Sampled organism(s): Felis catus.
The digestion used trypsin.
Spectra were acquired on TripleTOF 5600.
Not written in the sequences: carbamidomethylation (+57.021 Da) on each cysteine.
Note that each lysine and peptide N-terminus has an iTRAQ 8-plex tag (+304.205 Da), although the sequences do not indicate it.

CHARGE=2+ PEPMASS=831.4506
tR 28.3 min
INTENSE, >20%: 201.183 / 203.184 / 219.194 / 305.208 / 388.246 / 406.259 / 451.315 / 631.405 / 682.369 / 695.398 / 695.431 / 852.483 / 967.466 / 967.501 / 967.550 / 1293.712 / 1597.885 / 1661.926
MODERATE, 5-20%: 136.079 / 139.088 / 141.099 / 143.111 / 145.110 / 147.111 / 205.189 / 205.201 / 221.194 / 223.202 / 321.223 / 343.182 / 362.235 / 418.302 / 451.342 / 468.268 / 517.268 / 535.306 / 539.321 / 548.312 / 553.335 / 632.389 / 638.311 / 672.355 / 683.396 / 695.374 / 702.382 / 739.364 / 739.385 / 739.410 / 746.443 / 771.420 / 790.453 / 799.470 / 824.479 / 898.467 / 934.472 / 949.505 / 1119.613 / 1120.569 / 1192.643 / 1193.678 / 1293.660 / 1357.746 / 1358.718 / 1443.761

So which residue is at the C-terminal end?
Residue: lysine (K).

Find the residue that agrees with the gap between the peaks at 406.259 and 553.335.
The residue matching the gap of 147.076 is phenylalanine (F), residue mass 147.068.

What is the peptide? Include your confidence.
TFEGIDPM[Oxidation]K
ID confidence: 0.99

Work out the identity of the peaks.
406.259 -> b1; 451.315 -> y1; 553.335 -> b2; 631.405 -> y3-64; 682.369 -> b3; 695.398 -> y3; 739.385 -> b4; 824.479 -> a5; 852.483 -> b5; 949.505 -> b6-18; 967.501 -> b6; 1192.643 -> y8-64

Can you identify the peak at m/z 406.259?
The ion b1 gives the peak at m/z 406.259; it corresponds to the first residue (T), charge 1+.

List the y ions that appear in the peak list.
y1 and y3.

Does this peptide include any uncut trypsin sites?
No missed sites.

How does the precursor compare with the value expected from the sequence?
The expected m/z is 831.4551, making the error -5.4 ppm.